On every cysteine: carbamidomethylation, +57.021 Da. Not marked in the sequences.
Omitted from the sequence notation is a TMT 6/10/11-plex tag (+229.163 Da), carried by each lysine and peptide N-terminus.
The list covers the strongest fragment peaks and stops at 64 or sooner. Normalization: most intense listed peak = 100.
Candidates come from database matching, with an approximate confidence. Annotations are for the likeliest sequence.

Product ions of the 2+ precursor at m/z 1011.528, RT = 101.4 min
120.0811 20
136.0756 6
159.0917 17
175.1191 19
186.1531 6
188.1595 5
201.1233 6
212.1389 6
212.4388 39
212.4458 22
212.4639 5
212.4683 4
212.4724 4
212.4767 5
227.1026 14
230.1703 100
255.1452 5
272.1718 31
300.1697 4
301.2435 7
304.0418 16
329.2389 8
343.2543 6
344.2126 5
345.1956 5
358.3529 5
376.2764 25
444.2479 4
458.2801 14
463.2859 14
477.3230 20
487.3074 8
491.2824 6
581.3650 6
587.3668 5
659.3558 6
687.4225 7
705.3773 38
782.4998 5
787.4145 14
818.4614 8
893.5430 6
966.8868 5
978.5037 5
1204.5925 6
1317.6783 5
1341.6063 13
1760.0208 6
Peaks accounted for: 175.1191 y_1; 272.1718 y_2; 978.5037 y_8; 1204.5925 y_10; 1317.6783 y_11; 344.2126 b_2; 491.2824 b_3; 705.3773 b_5; 818.4614 b_6; 255.1452 y_2-17; 463.2859 a_3; 120.0811 imm(F); 136.0756 imm(Y); 230.1703 tag ion
Possible sequences:
1) GGFVDLPEYPFGLEPR [90%]
Formula: C93[13C]4H141N20[15N]O26
Calculated monoisotopic mass: 2021.0461 Da
Intensity explained: 45%
Bonds covered: 7 of 15
Stretches of unproven order: G1-G2, V4-D5, P7-E8, Y9-E14

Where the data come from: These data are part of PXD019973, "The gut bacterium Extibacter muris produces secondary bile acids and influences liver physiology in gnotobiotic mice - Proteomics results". Sample origin: Mus musculus. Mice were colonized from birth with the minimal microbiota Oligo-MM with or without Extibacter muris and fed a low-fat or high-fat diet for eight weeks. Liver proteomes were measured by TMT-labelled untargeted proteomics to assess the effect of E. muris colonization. Recorded for this sample: material: liver. Digest: trypsin. Recorded on Q Exactive HF.